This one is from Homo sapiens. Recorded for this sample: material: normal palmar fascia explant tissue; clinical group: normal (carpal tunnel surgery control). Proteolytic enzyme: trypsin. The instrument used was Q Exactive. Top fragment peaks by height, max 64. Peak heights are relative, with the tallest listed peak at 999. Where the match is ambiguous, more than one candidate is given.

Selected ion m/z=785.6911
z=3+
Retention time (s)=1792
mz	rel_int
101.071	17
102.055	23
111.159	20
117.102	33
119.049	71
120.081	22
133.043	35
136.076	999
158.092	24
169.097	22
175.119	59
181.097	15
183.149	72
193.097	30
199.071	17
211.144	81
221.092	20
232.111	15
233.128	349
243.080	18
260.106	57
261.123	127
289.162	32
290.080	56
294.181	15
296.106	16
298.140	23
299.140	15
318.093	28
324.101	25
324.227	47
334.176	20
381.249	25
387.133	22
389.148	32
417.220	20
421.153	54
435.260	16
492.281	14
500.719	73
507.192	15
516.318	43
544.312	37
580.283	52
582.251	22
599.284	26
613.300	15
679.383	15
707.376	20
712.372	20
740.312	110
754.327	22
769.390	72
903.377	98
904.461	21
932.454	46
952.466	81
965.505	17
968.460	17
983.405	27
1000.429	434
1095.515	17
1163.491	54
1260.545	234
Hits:
1. VC[+57.0215]EPLLGYYPYPYC[+57.0215]YQGGR: high
Modifications: carbamidomethylation on C2 and carbamidomethylation on C14; Bonds covered: 15 of 18; From protein: Tenomodulin (TNMD, Q9H2S6); Residues: 279-297; Order taken from the database: V1-C2, P4-L5
Peaks accounted for: 136.076 is Y immonium, 1000.429 is y8, 233.128 is int(YP-CO), 1260.545 is y10, 261.123 is int(YP), 740.312 is y6, 903.377 is y7, 211.144 is int(PL), 500.719 is y8^2, 183.149 is int(PL-CO), 769.390 is b7, 175.119 is y1, 260.106 is b2, 290.080 is int(C[+57.0215]E), 421.153 is int(PYC[+57.0215]), 1163.491 is y9, 580.283 is y5, 324.227 is int(PLL), 932.454 is b8, 544.312 is int(PLLGY), 133.043 is C(cam) immonium, 389.148 is b3, 289.162 is y3, 193.097 is int(GY-CO), 983.405 is y8-NH3, 599.284 is b5, 381.249 is int(PLLG), 324.101 is int(YC[+57.0215]), 158.092 is y1-NH3, 102.055 is E immonium, 387.133 is int(C[+57.0215]EP), 582.251 is y9^2, 904.461 is a8, 334.176 is int(LGY), 417.220 is y4, 712.372 is b6, 221.092 is int(GY), 707.376 is int(PLLGYY), 1095.515 is b9, 101.071 is Q immonium, 296.106 is int(YC[+57.0215]-CO), 232.111 is a2